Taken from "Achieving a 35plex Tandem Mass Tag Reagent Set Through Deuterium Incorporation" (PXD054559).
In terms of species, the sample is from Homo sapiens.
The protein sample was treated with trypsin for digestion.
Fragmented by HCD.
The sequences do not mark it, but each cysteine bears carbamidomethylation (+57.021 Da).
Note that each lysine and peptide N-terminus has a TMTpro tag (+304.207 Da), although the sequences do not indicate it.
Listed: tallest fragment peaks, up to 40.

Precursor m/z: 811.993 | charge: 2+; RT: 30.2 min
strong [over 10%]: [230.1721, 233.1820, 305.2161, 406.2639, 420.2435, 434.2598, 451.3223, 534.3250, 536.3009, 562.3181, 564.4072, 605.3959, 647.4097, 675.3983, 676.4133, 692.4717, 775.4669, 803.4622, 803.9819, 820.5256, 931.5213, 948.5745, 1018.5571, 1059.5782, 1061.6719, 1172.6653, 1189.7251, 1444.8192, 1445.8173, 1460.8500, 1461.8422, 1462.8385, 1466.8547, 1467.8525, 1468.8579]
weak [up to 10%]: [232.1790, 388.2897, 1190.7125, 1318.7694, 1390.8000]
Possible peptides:
1. EQLQQQLK, 0.99
Mods: only the fixed ones
Molecular formula: C59[13C]14H125N15[15N]4O21
Calculated monoisotopic mass: 1621.9649 Da
Intensity explained: 53%
Bond coverage: 7 of 7
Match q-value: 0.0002
Protein match: Pleckstrin homology-like domain family B member 2 (PHLDB2, Q86SQ0)
Taxon: Homo sapiens
Fragment ions:
whole tag: 305.2161
a1: 406.2639
b1: 434.2598
y1: 451.3223
a2: 534.3250
b2: 562.3181
y2: 564.4072
a3: 647.4097
b3: 675.3983
y3: 692.4717
a4: 775.4669
b4: 803.4622
y4: 820.5256
b5: 931.5213
b6: 1059.5782
y6: 1061.6719
b7: 1172.6653
y7: 1189.7251